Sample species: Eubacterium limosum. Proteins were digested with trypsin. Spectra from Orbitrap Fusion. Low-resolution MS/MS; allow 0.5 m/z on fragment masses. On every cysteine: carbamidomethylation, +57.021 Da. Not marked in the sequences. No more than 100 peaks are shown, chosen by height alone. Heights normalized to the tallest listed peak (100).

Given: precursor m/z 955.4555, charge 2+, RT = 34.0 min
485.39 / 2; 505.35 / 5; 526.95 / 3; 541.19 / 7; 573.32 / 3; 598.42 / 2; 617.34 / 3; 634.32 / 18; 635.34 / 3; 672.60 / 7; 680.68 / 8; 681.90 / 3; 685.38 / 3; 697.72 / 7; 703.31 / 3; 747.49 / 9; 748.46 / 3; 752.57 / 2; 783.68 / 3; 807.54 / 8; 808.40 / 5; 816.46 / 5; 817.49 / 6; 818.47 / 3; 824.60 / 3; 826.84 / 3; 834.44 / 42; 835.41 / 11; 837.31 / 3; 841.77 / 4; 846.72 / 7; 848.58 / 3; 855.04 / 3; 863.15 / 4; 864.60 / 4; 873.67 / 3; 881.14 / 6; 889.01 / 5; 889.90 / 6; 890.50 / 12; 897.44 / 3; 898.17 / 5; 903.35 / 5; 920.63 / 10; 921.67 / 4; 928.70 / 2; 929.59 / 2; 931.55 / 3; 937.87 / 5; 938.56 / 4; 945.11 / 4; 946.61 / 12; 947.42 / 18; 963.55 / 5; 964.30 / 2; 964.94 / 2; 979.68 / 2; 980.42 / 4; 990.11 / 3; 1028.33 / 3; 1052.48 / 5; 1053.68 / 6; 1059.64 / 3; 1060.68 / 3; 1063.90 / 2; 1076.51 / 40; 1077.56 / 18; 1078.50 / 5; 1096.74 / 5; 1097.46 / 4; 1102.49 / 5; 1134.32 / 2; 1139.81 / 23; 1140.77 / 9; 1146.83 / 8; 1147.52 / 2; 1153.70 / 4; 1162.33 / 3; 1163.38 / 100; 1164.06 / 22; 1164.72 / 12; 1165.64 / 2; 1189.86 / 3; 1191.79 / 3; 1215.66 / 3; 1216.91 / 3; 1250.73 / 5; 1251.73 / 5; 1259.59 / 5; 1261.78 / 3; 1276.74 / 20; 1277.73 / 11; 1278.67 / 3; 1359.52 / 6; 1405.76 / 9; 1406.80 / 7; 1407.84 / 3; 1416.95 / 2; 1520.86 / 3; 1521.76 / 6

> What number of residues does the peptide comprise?
17 residues long.

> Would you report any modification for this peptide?
None to report.

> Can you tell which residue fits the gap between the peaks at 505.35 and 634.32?
Gap: 128.97 | Match: glutamate (E) | Residue mass: 129.04

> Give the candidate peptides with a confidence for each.
DLTDKFNEISIEDGNSL
Match confidence: very high, 99%

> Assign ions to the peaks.
| m/z | ion |
|---|---|
| 505.35 | y5 |
| 573.32 | b5 |
| 634.32 | y6 |
| 635.34 | y6 13C |
| 747.49 | y7 |
| 748.46 | y7 13C |
| 834.44 | y8 or b7 |
| 929.59 | y9-H2O |
| 946.61 | precursor-H2O(2+) |
| 947.42 | y9 |
| 963.55 | b8 |
| 1076.51 | y10 |
| 1077.56 | y10 13C |
| 1276.74 | b11 |
| 1277.73 | b11 13C |
| 1405.76 | b12 |
| 1406.80 | b12 13C |
| 1520.86 | b13 |

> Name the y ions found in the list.
y5, y6, y7, y9 and y10.

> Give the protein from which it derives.
ATP-binding cassette domain-containing protein (PTZ04_09440, A0ABT5UNF9), residues 249 to 265 (not unique: other genes encoding it, 2).

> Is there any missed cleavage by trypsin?
The number of missed sites is 1: after K5.

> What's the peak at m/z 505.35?
Ion: y5. m/z: 505.35. Corresponds to the last 5 residues (DGNSL), charge 1+.